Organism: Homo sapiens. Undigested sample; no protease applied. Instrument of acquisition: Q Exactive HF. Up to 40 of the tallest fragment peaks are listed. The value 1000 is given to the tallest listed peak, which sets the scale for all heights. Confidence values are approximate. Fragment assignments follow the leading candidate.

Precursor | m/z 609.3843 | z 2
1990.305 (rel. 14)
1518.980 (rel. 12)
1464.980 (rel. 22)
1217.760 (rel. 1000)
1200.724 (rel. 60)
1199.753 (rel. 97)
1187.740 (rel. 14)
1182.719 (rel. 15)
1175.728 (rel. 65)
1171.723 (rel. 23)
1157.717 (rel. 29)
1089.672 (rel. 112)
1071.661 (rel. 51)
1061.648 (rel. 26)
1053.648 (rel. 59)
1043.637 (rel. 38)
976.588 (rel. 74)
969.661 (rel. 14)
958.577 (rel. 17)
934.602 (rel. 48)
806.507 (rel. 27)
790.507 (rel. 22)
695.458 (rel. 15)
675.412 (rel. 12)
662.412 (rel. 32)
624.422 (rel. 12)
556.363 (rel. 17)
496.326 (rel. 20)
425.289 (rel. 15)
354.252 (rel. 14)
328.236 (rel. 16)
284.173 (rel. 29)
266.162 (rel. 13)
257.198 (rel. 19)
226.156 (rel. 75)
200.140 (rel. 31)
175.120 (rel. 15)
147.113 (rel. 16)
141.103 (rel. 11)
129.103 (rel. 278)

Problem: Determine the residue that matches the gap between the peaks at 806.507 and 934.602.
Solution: Gap of 128.095 observed, consistent with residue mass 128.095 for lysine (K).

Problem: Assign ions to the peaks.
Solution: 147.113: y1 +K | 284.173: y2 +H | 662.412: y5 +HIK | 790.507: y6 +K | 976.588: y7 +W | 1089.672: y8 +L | 556.363: b4 | 806.507: b6 +HI | 934.602: b7 +K | 1071.661: b8 +H | 129.103: y1-H2O | 266.162: y2-H2O | 675.412: b5-H2O | 1053.648: b8-H2O | 1217.760: prec

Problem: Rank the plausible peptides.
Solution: KLWKHIKHK
Assignment confidence: near certain

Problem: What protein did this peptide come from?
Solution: Cytochrome b-c1 complex subunit 9 (UQCR10, Q9UDW1), residues 51 to 59.